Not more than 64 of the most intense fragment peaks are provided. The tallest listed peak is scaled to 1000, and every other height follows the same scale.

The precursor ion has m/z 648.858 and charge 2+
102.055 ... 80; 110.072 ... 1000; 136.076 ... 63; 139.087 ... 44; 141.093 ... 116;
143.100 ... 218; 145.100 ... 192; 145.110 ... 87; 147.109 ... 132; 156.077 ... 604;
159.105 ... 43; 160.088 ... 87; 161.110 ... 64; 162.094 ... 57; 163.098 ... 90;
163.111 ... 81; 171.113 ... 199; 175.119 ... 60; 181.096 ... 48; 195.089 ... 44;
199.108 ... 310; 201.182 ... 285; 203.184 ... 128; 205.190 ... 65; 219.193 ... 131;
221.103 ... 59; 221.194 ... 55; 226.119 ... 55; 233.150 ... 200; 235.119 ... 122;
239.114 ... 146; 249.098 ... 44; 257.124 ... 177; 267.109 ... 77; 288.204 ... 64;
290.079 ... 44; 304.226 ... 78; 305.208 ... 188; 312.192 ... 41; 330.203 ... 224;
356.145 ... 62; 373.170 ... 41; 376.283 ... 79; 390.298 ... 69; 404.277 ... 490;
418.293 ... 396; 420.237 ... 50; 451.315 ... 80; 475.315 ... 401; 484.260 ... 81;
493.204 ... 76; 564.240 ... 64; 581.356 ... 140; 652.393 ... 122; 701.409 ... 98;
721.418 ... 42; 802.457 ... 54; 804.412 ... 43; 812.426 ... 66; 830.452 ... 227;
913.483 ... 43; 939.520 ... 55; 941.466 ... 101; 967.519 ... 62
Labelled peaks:
| m/z | ion |
|---|---|
| 102.055 | imm. E |
| 110.072 | imm. H |
| 233.150 | y2 |
| 312.192 | y3-H2O |
| 330.203 | y3 |
| 356.145 | internal PEE |
| 376.283 | a1 |
| 404.277 | b1 |
| 475.315 | b2 |
| 484.260 | b6²⁺ |
| 493.204 | internal PEEH |
| 701.409 | b4 |
| 802.457 | a5 |
| 830.452 | b5 |
| 939.520 | a6 |
| 967.519 | b6 |
Call: (itraq8)-VAPEEHPTL
Estimated confidence: secure, 99%
Other contenders: none in contention
Calculated mass: 1295.7028 Da | Bond coverage: 6 of 8 | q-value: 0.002 | Measured neutral mass: 1295.701 Da | Peptide ends: one end was not made by the enzyme | Order taken from the database: P3-E4, T8-L9

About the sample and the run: Material from Homo sapiens was analysed. The peptides result from digestion with trypsin. These spectra were measured on Q Exactive.